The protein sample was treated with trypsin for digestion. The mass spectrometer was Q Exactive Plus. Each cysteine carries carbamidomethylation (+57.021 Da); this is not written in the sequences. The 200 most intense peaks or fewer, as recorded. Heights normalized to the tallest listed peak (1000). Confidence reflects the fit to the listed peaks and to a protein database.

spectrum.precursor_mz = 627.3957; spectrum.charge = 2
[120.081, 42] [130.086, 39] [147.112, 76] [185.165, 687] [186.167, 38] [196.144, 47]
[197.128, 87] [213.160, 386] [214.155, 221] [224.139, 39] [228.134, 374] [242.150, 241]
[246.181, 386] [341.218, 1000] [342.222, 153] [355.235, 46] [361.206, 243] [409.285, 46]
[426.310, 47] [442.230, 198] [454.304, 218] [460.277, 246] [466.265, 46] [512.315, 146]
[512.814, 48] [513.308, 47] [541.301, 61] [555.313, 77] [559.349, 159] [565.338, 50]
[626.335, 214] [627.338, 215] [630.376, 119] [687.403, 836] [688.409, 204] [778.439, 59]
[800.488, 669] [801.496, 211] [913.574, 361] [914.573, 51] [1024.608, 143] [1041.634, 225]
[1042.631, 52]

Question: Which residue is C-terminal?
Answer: The residue is lysine (K).

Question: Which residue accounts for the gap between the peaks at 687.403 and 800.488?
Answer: The distance between the peaks is 113.085, which fits the residue mass of leucine or isoleucine (L/I), 113.084.

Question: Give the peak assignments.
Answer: y(1)-NH3 = 130.086, y(1) = 147.112, a(2) = 185.165, a(2) M+1 = 186.167, b(2) = 213.160, int QI-CO = 214.155, int VQ = 228.134, int QI = 242.150, y(2) = 246.181, b(3) = 341.218, b(3) M+1 = 342.222, int QII = 355.235, y(3) = 361.206, a(4) = 426.310, b(4) = 454.304, y(4) = 460.277, y(10)-H2O++ = 512.315, y(10)-H2O++ M+1 = 512.814, y(5) = 559.349, y(6) = 630.376, y(7) = 687.403, y(7) M+1 = 688.409, y(8) = 800.488, y(8) M+1 = 801.496, y(9) = 913.574, y(9) M+1 = 914.573, y(10)-NH3 = 1024.608, y(10) = 1041.634, y(10) M+1 = 1042.631

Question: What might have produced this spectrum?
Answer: IVQIIGAVVDVK
Reliability: 0.99
Other contenders: none close

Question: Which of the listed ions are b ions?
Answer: b2, b3 and b4.

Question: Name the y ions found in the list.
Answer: y1, y2, y3, y4, y5, y6, y7, y8, y9 and y10.